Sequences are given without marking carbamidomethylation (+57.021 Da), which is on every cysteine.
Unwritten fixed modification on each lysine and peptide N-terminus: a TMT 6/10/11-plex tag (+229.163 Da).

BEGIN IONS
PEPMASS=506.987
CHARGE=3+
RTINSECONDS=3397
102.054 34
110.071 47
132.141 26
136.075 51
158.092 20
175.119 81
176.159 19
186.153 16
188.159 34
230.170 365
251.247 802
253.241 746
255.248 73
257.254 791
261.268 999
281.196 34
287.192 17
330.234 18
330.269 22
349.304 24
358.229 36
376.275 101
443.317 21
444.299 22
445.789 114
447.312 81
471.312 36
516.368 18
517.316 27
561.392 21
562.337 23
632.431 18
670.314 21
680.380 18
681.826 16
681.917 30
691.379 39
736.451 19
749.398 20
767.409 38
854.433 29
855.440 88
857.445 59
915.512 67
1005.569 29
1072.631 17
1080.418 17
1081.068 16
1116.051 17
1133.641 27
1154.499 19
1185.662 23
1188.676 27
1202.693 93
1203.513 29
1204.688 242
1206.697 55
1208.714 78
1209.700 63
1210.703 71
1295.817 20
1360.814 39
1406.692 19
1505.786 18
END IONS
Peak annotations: 376.275 -> y1, 447.312 -> y2, 562.337 -> y3, 691.379 -> y4, 287.192 -> b1, 358.229 -> b2, 471.312 -> b3, 1072.631 -> b6, 330.234 -> a2, 443.317 -> a3, 102.054 -> imm. E, 230.170 -> cleaved tag
Shortlist:
1. GAIKEDAK (prob. 0.90)
Elemental formula: C59[13C]12H122N13[15N]3O19
Matched intensity: 13%
Bond coverage: 7 of 7
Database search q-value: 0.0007
From protein: Uncharacterized protein (MGAL_10B078629, A0A8B6C8J7)
Residues: 562-569
Species: Mytilus galloprovincialis
Neutral mass: 1517.939 Da
Order not fixed by the main ion series: none

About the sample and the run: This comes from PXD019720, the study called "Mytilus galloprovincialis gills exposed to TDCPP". The specimen is from Mytilus galloprovincialis. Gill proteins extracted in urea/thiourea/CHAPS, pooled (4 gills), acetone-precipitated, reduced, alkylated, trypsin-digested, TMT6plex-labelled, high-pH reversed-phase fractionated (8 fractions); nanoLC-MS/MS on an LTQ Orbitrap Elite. The sample: run type: fraction series; material: gills; mixed conditions: control, solvent control (acetone) and TDCPP 10 µg/L at 7 and 28 days; extract: high pH reversed-phase peptide fraction; fraction: fraction 4. Digestion enzyme: trypsin. The instrument used was LTQ Orbitrap Elite.